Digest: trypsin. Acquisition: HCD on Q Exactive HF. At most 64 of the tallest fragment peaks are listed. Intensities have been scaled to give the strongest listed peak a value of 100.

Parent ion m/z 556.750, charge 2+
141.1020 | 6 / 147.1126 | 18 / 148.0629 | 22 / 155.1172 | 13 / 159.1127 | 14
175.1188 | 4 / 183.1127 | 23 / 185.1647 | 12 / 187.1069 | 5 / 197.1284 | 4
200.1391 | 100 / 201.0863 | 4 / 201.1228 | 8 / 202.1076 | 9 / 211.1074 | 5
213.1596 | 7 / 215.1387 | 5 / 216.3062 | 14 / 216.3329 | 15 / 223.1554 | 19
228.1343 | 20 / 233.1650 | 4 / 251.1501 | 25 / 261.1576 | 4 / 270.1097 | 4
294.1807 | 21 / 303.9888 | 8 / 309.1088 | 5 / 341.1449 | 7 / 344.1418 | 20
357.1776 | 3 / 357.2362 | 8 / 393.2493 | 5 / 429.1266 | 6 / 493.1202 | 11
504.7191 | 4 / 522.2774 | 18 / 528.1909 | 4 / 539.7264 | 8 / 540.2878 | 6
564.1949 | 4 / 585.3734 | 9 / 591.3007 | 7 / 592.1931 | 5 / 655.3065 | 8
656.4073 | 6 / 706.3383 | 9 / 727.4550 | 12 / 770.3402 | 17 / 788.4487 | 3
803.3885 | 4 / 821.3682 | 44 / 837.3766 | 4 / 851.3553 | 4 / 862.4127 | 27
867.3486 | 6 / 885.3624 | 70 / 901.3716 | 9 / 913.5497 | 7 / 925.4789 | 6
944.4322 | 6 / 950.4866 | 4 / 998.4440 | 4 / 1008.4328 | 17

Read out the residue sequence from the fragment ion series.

The 2+ precursor at m/z 556.750 corresponds to a neutral mass of 1111.485 Da.

y series, read from the C-terminus, beginning at water plus a proton (19.018):
y1 147.1126: +128.0948 = K
y2 294.1807: +147.0681 = F
y3 393.2493: +99.0686 = V
y4 540.2878: +147.0385 = M(+15.99)
y5 655.3065: +115.0187 = D
y6 770.3402: +115.0337 = D
y7 885.3624: +115.0222 = D
y8 998.4440: +113.0816 = L/I
Between the last y ion and the whole peptide (MH+): 114.05 = N

Matched to NLDDDM[+15.9949]VFK, 1111.486 Da calc. The masses do not tell L from I, so that choice is not read from the ladders.

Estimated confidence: secure, 99%
Matched peaks:
ion	m/z
y1	147.1126
a2	200.1391
b2-NH3	211.1074
b2	228.1343
y2	294.1807
int(LDD)	344.1418
y3	393.2493
int(DDDM[+15.9949])	493.1202
y4-H2O	522.2774
y4	540.2878
y5	655.3065
y6-CH4SO	706.3383
y6	770.3402
y7-CH4SO	821.3682
y7-H2O	867.3486
y7	885.3624
y8	998.4440